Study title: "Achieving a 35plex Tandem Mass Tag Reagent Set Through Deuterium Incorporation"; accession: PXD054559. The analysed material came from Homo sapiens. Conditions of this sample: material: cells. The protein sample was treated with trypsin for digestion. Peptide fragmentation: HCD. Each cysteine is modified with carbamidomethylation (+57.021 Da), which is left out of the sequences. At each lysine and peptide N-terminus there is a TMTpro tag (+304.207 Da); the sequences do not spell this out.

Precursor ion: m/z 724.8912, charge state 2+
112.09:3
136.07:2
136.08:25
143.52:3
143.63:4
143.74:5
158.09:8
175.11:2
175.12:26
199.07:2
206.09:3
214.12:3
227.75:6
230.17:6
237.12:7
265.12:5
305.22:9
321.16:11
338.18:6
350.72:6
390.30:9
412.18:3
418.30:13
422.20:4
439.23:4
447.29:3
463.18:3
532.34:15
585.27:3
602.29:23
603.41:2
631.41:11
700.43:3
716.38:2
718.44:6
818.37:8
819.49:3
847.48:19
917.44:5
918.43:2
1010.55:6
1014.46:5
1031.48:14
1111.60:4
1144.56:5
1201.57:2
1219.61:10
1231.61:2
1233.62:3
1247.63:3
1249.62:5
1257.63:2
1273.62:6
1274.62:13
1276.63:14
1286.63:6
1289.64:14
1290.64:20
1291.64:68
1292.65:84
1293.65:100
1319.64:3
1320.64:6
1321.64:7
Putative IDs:
#1 INVSEYTYR, confident
Modifications: only the fixed ones
Elemental formula: C59[13C]7H102N14[15N]2O20
Protein match: Guanylate cyclase soluble subunit beta-1 (GUCY1B1, Q02153)
Organism: Homo sapiens
Stretches of unproven order: none
Fragment assignments:
- 112.09: imm(R-NH3)
- 136.08: imm(Y)
- 158.09: y1-NH3
- 175.12: y1
- 305.22: cleaved tag
- 321.16: y2-NH3
- 338.18: y2
- 390.30: a1
- 418.30: b1
- 422.20: y3-NH3
- 439.23: y3
- 532.34: b2
- 585.27: y4-NH3
- 602.29: y4
- 603.41: a3
- 631.41: b3
- 700.43: b4-H2O
- 716.38: precursor-NH3^2+
- 718.44: b4
- 818.37: y6
- 819.49: a5
- 847.48: b5
- 917.44: y7
- 1010.55: b6
- 1014.46: y8-NH3
- 1031.48: y8
- 1111.60: b7
- 1257.63: b8-NH3